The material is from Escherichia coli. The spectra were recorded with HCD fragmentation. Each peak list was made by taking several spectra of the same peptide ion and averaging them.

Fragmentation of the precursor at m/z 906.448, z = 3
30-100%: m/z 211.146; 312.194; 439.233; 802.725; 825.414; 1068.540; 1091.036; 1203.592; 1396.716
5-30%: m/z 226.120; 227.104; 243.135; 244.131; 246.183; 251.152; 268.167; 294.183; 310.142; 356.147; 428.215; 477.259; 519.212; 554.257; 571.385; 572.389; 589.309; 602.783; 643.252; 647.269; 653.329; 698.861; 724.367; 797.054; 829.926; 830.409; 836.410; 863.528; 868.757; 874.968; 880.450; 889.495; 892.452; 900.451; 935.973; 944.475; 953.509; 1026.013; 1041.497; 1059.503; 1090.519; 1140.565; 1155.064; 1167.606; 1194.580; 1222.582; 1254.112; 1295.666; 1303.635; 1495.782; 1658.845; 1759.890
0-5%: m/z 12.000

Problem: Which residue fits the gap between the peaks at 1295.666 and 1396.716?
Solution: Observed 101.050, residue mass 101.048, matched to threonine (T).

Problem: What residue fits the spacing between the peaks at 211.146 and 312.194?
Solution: The spacing of 101.048 matches threonine (T), whose residue mass is 101.048.

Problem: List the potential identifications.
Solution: {"LPTPEEYQTYVTQVDKTAVDTYR": "99%"}

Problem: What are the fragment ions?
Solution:
  439.233 y3
  554.257 y4
  653.329 y5
  724.367 y6
  825.414 y7
  953.509 y8
  477.259 y8++
  1068.540 y9
  1167.606 y10
  1295.666 y11
  1396.716 y12
  698.861 y12++
  1495.782 y13
  1658.845 y14
  829.926 y14++
  1759.890 y15
  880.450 y15++
  944.475 y16++
  1026.013 y17++
  1155.064 y19++
  1203.592 y20++
  802.725 y20+++
  1254.112 y21++
  836.410 y21+++
  868.757 y22+++
  211.146 b2
  312.194 b3
  1059.503 b9
  935.973 y16-NH3++
  1194.580 y20-H2O++
  294.183 b3-H2O
  1041.497 b9-H2O
  1303.635 b11-H2O
  900.451 prec-H2O+++
  227.104 int(PE)
  244.131 int(DK)
  356.147 int(PEE)
  519.212 int(PEEY)
  647.269 int(PEEYQ)